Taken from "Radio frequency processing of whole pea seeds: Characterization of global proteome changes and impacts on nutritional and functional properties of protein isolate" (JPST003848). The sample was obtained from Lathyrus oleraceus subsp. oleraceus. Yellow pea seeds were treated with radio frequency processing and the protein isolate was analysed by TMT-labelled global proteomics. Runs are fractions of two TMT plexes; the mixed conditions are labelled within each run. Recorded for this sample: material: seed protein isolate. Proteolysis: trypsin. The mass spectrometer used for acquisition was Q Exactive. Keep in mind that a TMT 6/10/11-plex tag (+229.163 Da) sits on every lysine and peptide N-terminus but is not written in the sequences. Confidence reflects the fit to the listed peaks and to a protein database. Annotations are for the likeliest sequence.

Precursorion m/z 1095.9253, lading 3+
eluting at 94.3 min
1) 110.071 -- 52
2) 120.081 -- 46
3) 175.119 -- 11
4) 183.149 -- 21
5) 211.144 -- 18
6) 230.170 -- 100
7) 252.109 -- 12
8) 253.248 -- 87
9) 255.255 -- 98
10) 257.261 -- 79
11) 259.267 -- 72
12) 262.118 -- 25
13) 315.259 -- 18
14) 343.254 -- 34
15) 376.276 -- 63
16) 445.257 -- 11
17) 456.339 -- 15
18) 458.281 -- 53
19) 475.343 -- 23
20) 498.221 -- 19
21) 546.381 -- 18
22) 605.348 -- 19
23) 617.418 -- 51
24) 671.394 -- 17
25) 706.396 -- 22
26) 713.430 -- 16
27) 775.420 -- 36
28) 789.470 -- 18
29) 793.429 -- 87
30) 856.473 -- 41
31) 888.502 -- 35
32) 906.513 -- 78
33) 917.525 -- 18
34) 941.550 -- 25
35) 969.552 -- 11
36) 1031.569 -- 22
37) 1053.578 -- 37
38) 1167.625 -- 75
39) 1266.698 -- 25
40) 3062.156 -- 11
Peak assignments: tag ion 230.17, b_5 793.43, b_6 906.51, b_8 1167.63, y_1 376.28, b_2 458.28, imm(H) 110.07, y_4 617.42, imm(F) 120.08, b_7 1053.58, b_5-18 775.42, b_6-18 888.50, b_1 343.25, int. FN 262.12, b_9 1266.70, y_2 475.34, y_8 1031.57, b_4 706.40, int. PI-28 183.15, b_3 605.35, y_3 546.38, int. PI 211.14, y_7 917.53, y_6 789.47, a_1 315.26, int. HN 252.11
Interpretation: IDFTSIFNVVNPIVDDVHNQGDAAVK - 99%
Mods: only the fixed ones | Formula: C142[13C]8H235N35[15N]2O45 | Explained intensity: 66% | Bond coverage: 16 of 25 | Protein's organism: Pisum sativum | Stretches of unproven order: V10-H18, G21-D22